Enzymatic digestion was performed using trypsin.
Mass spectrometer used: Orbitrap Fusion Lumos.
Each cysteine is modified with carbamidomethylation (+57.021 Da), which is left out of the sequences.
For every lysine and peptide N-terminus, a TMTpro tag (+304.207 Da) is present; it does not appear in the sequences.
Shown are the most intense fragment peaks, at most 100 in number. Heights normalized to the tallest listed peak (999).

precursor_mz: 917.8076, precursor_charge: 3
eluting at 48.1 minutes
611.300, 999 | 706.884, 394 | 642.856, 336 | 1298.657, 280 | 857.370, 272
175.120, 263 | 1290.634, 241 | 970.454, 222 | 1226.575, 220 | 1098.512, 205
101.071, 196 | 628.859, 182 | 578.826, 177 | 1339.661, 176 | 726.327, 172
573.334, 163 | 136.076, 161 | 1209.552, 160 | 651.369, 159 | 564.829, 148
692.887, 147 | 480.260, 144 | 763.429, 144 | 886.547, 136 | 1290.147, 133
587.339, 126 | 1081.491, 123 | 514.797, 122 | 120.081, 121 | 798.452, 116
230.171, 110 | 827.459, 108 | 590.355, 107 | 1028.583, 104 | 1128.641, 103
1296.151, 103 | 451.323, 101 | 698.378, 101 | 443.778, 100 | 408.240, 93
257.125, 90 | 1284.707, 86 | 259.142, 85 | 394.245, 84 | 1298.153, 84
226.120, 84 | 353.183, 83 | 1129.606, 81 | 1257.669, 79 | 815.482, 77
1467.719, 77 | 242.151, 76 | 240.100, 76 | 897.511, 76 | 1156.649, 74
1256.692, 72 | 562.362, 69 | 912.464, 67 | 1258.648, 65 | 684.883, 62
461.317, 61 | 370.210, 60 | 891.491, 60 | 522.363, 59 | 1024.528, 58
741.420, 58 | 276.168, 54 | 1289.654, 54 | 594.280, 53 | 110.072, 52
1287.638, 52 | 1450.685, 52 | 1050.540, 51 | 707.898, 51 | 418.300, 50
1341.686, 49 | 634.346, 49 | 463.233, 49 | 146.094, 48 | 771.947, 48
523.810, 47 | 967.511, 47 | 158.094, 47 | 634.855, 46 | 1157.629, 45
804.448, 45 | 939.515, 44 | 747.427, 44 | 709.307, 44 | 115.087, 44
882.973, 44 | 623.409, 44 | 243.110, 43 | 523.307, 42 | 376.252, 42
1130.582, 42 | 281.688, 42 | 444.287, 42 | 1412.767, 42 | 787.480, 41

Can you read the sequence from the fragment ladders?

Charge 3+ and m/z 917.8076 put the neutral mass of the precursor at 2750.401 Da.

Here is the y series, read from the C-terminus and starting from water plus a proton (19.018):
y1 175.120: +156.102 = R
y2 276.168: +101.048 = T
y4 480.260: +204.092 = perhaps F + G (order unknown)
y5 611.300: +131.040 = M
y6 726.327: +115.027 = D
y7 857.370: +131.043 = M
y8 970.454: +113.084 = L/I
y9 1098.512: +128.058 = Q
y10 1226.575: +128.063 = Q
y11 1339.661: +113.086 = L/I
y12 1467.719: +128.058 = Q
What is left from the last y ion to MH+: 1283.69 = a stretch that the mass alone does not identify

b ions in order from the N-terminus, measured from a proton (1.007):
b1 461.317: +460.310 = R with the terminal +304.21
b 815.482: +354.165 = a stretch that the mass alone does not identify
b 1028.583: +213.101 = perhaps N + V (order unknown)
b 1156.649: +128.066 = Q
b 1284.707: +128.058 = Q
b 1412.767: +128.060 = Q

Result: R[gap 354.165][gap 213.101]QQQLQQLMDM[gap 204.092]TR, incomplete where a mass is shown. L = Leu or Ile.

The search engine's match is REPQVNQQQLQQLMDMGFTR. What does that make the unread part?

354.165: EPQ, 354.154 by calculation
213.101: VN, 213.111 by calculation
204.092: GF, 204.090 by calculation
Total: 2750.392 Da calculated, 2750.401 Da from the precursor.

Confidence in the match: confident, 99%
Peaks accounted for: Q immonium at 101.07, F immonium at 120.08, y(1)-17 at 158.09, y(1) at 175.12, internal PQ at 226.12, internal QL at 242.15, internal NQ at 243.11, internal QQ at 257.13, y(2)-17 at 259.14, y(2) at 276.17, internal QQL at 370.21, b(4)^2 at 408.24, b(1) at 461.32, y(4)-17 at 463.23, y(4) at 480.26, b(6)^2 at 514.80, a(2) at 562.36, b(2)-17 at 573.33, b(7)^2 at 578.83, y(5)-17 at 594.28, y(5) at 611.30, b(8)-17^2 at 634.35, b(8)^2 at 642.86, b(9)-17^2 at 698.38, b(9)^2 at 706.88, y(6)-17 at 709.31, y(6) at 726.33, b(10)^2 at 763.43, a(4) at 787.48, b(4)-17 at 798.45, b(4) at 815.48, b(11)^2 at 827.46, y(7) at 857.37, b(12)-17^2 at 882.97, b(12)^2 at 891.49, b(5)-17 at 897.51, b(13)-17^2 at 939.52, y(8) at 970.45, b(6) at 1028.58, y(9)-17 at 1081.49, y(9) at 1098.51, b(7) at 1156.65, y(10)-17 at 1209.55, y(10) at 1226.58, b(8) at 1284.71, y(11) at 1339.66, b(9) at 1412.77, y(12)-17 at 1450.69, y(12) at 1467.72